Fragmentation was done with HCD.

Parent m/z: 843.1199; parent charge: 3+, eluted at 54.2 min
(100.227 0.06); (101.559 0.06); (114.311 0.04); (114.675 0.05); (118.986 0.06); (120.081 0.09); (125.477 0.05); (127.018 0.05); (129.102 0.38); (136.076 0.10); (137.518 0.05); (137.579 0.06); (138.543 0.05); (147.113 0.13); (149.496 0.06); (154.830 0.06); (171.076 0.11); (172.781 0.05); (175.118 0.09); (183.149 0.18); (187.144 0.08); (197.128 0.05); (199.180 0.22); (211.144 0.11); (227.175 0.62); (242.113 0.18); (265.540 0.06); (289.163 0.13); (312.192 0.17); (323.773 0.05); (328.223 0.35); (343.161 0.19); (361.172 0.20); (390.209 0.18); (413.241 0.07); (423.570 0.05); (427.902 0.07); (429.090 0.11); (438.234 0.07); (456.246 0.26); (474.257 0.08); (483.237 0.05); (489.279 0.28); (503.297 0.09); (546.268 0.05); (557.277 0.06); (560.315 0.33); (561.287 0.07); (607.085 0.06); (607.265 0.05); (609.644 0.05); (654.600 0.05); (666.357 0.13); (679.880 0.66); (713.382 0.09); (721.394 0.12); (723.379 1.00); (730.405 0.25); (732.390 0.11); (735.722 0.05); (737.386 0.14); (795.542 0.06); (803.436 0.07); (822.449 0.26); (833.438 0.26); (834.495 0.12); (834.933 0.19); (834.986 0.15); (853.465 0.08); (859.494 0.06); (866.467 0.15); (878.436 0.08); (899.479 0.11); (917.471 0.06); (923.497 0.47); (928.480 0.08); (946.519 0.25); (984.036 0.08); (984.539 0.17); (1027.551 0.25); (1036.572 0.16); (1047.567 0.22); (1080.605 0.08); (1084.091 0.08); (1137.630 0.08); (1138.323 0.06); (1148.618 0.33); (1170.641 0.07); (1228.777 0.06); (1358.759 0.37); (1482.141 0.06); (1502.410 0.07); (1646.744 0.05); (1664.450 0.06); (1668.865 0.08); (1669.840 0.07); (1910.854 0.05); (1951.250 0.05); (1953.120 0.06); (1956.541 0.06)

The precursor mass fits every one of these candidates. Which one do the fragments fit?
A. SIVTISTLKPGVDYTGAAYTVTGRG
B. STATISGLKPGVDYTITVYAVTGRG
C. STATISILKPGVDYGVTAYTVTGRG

B. The b and y ions that match come to 4 for A, 20 for B and 10 for C.

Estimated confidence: 99%
Peak labels: 136.076 is immonium Y | 171.076 is b2-H2O+ | 242.113 is b3-H2O+ | 289.163 is y3+ | 343.161 is b4-H2O+ | 361.172 is b4+ | 390.209 is y4+ | 456.246 is b5-H2O+ | 474.257 is b5+ | 489.279 is y5+ | 560.315 is y6+ | 561.287 is b6+ | 713.382 is b8-H2O+ | 723.379 is y7+ | 737.386 is b15-H2O++ | 822.449 is y8+ | 834.933 is y16++ | 853.465 is b17++ | 859.494 is b9+ | 923.497 is y9+ | 946.519 is y18-H2O++ | 984.036 is y19++ | 984.539 is y19++ 13C | 1027.551 is y20++ | 1036.572 is y10+ | 1084.091 is y21++ | 1137.630 is y11+ | 1148.618 is b23++ | 1668.865 is y16+